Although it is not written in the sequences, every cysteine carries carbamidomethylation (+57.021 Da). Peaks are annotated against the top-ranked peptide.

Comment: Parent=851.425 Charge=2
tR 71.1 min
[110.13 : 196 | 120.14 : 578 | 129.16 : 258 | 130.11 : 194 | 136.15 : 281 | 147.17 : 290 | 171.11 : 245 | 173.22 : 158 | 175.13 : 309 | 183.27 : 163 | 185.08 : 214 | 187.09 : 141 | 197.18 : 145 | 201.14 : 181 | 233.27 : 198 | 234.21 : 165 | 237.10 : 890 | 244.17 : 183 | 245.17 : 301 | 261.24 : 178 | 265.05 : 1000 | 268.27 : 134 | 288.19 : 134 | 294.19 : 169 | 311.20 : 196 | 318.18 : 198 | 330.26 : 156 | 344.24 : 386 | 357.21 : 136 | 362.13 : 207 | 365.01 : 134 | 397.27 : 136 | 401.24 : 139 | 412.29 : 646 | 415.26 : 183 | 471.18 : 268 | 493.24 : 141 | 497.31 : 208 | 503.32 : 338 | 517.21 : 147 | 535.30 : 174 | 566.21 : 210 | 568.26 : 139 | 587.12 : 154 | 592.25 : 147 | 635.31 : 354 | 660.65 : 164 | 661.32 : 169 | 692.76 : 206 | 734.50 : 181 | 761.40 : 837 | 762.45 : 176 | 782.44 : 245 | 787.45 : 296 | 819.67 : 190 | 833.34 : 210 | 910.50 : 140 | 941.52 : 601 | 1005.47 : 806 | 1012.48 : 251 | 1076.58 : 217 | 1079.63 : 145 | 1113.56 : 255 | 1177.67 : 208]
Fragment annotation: y1 at 147.17, y5 at 535.30, y7 at 761.40, y9 at 1005.47, y9++ at 503.32, y10 at 1076.58, y11 at 1177.67, b2 at 265.05, b3 at 412.29, b8 at 941.52, y1-H2O at 129.16, y3-NH3 at 330.26, a2 at 237.10, a4 at 497.31, Imm-F at 120.14, Imm-Y at 136.15, y7 isotope at 762.45
Candidates, best first:
* TYFLTAPM(ox)PESTLSK 99%
Modifications: oxidation on M8; Theoretical neutral mass: 1700.8331 Da; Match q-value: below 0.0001; Organism: Salmonella phage; Measured neutral mass: 1700.835 Da; Stretches of unproven order: T1-Y2, P7-M8, P9-E10, S11-S14

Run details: Taxonomy: Salmonella phage SPN3US. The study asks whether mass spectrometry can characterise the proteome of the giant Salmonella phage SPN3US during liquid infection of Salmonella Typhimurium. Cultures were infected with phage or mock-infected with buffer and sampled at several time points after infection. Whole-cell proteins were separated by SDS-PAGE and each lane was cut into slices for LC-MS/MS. Recorded for this sample: material: cells; medium: M9CA medium with glucose. The digestion used trypsin. Run on Orbitrap Fusion Lumos. Fragment m/z values are accurate only to about 0.5.